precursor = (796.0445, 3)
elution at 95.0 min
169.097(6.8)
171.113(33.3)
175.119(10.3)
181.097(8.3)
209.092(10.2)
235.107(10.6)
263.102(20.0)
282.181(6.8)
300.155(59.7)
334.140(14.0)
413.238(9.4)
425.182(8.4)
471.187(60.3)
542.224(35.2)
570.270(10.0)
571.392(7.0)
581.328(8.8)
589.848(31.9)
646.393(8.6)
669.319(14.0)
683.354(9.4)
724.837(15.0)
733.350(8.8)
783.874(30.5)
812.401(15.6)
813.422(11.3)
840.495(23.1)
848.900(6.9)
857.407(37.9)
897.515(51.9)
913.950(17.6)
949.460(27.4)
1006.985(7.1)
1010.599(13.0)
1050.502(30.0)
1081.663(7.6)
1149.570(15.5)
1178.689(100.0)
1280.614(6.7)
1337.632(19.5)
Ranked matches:
- EPFDALFTQGMVTHEIYMTR, almost certain
Chemical formula: C107H160N26O32S2
Monoisotopic mass: 2385.1133 Da
Error: -0.7 ppm
Bond coverage: 14 of 19
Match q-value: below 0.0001
Protein: Leucine--tRNA ligase (leuS, A1B5Q5)
Position in protein: 570-589
Residues whose order the peaks leave open: E1-F3, D4-A5, Y17-T19
Assignments: y1 175.119; b2-18 209.092; internal FD-28 235.107; internal FD 263.102; internal DAL 300.155; internal FDA 334.140; b4-18 471.187; b5-18 542.224; y4 570.270; y11(2+) 669.319; y5 683.354; y12-17(2+) 724.837; y12(2+) 733.350; y13(2+) 783.874; y6 812.401; y14-17(2+) 848.900; y14(2+) 857.407; y15(2+) 913.950; y7 949.460; y17(2+) 1006.985; y8 1050.502; y9 1149.570; y10 1280.614; y11 1337.632

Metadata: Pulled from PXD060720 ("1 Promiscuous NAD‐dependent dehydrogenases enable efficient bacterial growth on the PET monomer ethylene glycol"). The sample material stems from Paracoccus denitrificans SD1. Conditions of this sample: material: cells. Proteolysis: trypsin. Data were collected with HCD fragmentation on Orbitrap Exploris 480.